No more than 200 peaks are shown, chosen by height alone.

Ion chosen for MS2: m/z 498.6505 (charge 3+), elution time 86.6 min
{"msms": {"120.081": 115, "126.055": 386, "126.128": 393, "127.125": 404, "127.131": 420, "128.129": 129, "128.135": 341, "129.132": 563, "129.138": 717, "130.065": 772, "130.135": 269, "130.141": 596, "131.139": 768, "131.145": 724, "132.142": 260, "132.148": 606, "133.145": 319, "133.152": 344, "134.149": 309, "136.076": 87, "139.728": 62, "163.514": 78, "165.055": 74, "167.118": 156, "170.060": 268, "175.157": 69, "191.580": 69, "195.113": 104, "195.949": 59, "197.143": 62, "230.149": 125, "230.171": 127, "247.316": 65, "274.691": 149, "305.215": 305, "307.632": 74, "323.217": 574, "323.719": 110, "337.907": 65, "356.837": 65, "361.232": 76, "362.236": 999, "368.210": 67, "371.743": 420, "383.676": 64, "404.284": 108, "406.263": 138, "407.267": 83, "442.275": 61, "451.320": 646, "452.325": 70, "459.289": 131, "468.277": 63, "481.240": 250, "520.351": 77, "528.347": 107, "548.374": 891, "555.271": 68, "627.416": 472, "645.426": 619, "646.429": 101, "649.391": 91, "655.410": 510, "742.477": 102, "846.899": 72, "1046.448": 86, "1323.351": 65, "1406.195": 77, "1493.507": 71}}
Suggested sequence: (+304.21)-GPPVPPPPK(+304.21)
Certainty: 99%
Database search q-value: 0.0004
Source protein: Myc box-dependent-interacting protein 1 (Bin1, O08839)
Protein positions: 339-347
Neutral mass: 1492.930 Da
Stretches of unproven order: P3-V4
Identified fragments: 451.320 (y1), 548.374 (y2), 274.691 (y2++), 645.426 (y3), 323.217 (y3++), 742.477 (y4), 371.743 (y4++), 362.236 (b1), 459.289 (b2), 655.410 (b4), 627.416 (y3-H2O), 528.347 (a3), 167.118 (int. PP-CO), 195.113 (int. PP), 305.215 (tag ion), 126.128 (tag reporter), 127.125 (tag reporter), 127.131 (tag reporter), 128.129 (tag reporter), 128.135 (tag reporter), 129.132 (tag reporter), 129.138 (tag reporter), 130.135 (tag reporter), 130.141 (tag reporter), 131.139 (tag reporter), 131.145 (tag reporter), 132.142 (tag reporter), 132.148 (tag reporter), 133.145 (tag reporter), 133.152 (tag reporter), 134.149 (tag reporter), 323.719 (y3++ M+1), 452.325 (y1 M+1), 646.429 (y3 M+1)

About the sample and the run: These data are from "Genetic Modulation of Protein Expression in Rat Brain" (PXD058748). Organism(s): Rattus norvegicus. The proteins underwent trypsin digestion. Mass spectrometer: Orbitrap Fusion. Fragmentation method: HCD.